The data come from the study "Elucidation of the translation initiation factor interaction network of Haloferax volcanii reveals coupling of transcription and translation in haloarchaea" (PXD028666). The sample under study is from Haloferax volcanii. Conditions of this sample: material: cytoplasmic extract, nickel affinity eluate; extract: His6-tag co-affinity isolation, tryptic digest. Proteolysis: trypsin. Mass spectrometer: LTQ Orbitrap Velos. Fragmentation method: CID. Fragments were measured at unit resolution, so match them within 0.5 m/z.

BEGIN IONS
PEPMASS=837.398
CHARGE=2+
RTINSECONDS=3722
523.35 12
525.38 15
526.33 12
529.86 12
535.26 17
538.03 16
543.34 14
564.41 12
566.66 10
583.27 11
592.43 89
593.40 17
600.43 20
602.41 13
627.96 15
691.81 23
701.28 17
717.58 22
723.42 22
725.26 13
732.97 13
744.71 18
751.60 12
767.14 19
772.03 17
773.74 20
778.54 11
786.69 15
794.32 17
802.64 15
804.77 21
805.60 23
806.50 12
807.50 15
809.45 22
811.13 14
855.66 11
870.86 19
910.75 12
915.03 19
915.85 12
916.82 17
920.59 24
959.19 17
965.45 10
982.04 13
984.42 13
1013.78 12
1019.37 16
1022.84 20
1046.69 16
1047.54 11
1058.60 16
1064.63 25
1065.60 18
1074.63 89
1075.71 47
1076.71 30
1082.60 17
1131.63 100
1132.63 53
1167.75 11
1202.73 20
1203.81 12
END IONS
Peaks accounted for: 592.43 = y5, 805.60 = y7, 920.59 = y8, 1074.63 = y10, 538.03 = y10^2+, 1131.63 = y11, 1202.73 = y12, 723.42 = y14^2+, 543.34 = b5, 600.43 = b6, 1082.60 = b11, 525.38 = b5-18, 583.27 = b6-17, 1064.63 = b11-18, 593.40 = y5 M+1, 806.50 = y7 M+1, 1075.71 = y10 M+1, 1132.63 = y11 M+1, 1203.81 = y12 M+1
Rank 1: EVDQAGPGDNVGFNVR [near certain]
Molecular formula: C70H108N22O26
Share of listed intensity explained: 47%
Termini: one end was not made by the enzyme